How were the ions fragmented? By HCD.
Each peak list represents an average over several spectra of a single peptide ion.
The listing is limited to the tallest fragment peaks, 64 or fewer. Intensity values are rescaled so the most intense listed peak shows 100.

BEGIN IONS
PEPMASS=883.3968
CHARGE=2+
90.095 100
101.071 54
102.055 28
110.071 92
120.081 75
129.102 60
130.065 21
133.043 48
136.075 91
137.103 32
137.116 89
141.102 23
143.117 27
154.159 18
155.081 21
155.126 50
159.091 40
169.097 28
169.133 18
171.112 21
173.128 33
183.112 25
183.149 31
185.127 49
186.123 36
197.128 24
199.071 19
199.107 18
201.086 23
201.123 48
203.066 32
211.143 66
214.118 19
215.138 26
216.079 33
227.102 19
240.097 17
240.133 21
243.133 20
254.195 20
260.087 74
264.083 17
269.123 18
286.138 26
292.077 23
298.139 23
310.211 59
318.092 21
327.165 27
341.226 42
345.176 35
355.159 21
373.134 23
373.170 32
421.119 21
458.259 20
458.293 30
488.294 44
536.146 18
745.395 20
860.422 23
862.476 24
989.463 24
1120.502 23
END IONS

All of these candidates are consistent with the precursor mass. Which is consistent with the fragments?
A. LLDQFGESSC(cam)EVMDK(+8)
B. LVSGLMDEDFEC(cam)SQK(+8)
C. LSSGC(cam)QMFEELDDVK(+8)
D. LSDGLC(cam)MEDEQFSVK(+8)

Best fit: D
b and y ions matched to peaks: 1 for A, 1 for B, 4 for C and 10 for D.

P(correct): 0.99
Annotated peaks: y1 (155.126), y2 (254.195), y3 (341.226), y4 (488.294), y6 (745.395), y7 (860.422), y8 (989.463), y9 (1120.502), b2 (201.123), b4 (373.170), y1-H2O (137.116), b2-H2O (183.112), b3-H2O (298.139), b4-H2O (355.159), a2 (173.128), a4 (345.176), internal SDG (260.087), internal DGL (286.138), internal DEQ (373.134), internal C(cam)ME (421.119), internal C(cam)MED (536.146), immonium Q (101.071), immonium E (102.055), immonium F (120.081), immonium C(cam) (133.043)